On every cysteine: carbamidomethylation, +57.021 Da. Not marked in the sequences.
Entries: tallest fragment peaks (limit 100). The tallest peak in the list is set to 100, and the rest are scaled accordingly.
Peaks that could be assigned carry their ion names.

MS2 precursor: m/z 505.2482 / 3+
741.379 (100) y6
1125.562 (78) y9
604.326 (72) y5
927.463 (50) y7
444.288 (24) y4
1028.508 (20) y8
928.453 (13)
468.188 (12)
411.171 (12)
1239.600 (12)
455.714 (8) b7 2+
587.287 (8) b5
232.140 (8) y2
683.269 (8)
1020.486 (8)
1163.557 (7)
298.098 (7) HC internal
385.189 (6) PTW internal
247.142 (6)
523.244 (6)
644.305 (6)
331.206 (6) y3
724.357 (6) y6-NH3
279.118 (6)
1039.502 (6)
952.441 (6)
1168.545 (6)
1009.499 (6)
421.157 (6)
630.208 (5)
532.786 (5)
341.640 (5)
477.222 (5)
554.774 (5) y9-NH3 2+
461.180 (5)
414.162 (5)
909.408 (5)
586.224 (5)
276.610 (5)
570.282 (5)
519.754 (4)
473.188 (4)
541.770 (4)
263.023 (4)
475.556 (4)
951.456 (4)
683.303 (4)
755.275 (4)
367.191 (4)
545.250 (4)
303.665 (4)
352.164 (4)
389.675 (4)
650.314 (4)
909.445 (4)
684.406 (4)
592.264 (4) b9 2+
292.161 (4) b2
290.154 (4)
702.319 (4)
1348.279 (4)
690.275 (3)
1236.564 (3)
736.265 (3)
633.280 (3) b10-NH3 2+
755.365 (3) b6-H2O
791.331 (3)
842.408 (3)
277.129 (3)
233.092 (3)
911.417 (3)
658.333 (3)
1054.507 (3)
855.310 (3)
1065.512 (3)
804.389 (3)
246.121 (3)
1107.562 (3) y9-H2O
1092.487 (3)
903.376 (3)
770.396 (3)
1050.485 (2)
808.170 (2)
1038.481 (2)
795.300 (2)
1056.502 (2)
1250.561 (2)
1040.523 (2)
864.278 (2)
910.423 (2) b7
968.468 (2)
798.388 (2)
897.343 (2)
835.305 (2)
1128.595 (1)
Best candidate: KYN(-nh3)PTWHCIVGR
Probability: 0.60
Next best: anything else (confidence 0.40)

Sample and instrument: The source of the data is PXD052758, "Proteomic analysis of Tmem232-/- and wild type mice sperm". The sample under study is from Mus musculus. The study asks how loss of the transmembrane protein TMEM232 causes immotile, malformed sperm and male infertility in mice. Sperm from caudal epididymides of three Tmem232 knockout and three wild-type adult mice were compared by TMT-labelled quantitative proteomics. The sample: material: sperm from caudal epididymis; time: 8 weeks old; multiplexed genotypes: Tmem232 knockout and wild type. The peptides result from digestion with trypsin. The mass spectrometer used for acquisition was timsTOF Pro. Peaks come from MaxQuant's processed lists, in which most multiply charged fragments are given as 1+.